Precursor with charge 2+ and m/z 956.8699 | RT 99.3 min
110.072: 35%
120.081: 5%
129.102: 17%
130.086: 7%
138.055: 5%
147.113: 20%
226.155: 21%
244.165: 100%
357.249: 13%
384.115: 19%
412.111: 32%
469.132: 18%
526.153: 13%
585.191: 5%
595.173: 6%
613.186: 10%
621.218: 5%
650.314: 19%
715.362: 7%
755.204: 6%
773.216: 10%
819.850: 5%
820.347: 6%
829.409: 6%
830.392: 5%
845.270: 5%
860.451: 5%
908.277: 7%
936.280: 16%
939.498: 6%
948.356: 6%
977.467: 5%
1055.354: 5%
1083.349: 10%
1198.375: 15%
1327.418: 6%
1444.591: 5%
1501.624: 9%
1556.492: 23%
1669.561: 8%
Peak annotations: 147.113 (y1 +K), 244.165 (y2 +P), 357.249 (y3 +L), 715.362 (y6 +END), 830.392 (y7 +D), 1444.591 (y12), 1501.624 (y13 +G), 819.850 (y14^2 +H), 412.111 (b3 +C[Pyro-carbamidomethyl]MH), 469.132 (b4 +G), 526.153 (b5 +G), 613.186 (b6 +S), 773.216 (b7 +C[Carbamidomethyl]), 936.280 (b8 +Y), 1083.349 (b9 +F), 1198.375 (b10 +D), 1327.418 (b11 +E), 1556.492 (b13 +ND), 1669.561 (b14 +L), 129.102 (y1-H2O), 130.086 (y1-NH3), 226.155 (y2-H2O), 595.173 (b6-H2O), 755.204 (b7-H2O), 384.115 (a3), 585.191 (a6), 1055.354 (a9), 948.356 (prec-NH3^2), 110.072 (immonium H), 120.081 (immonium F), 820.347 (y14^2 M+1)
Best hit: C[Pyro-carbamidomethyl]MHGGSC[Carbamidomethyl]YFDENDLPK
Assignment confidence: 75%
Precursor neutral mass: 1911.725 Da

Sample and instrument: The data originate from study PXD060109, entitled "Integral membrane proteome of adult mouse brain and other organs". The origin of the sample is Mus musculus. Conditions of this sample: genotype: wild type; material: kidney; extract: integral membrane fraction (carbonate-extracted); time: adult. Digestion enzyme: trypsin.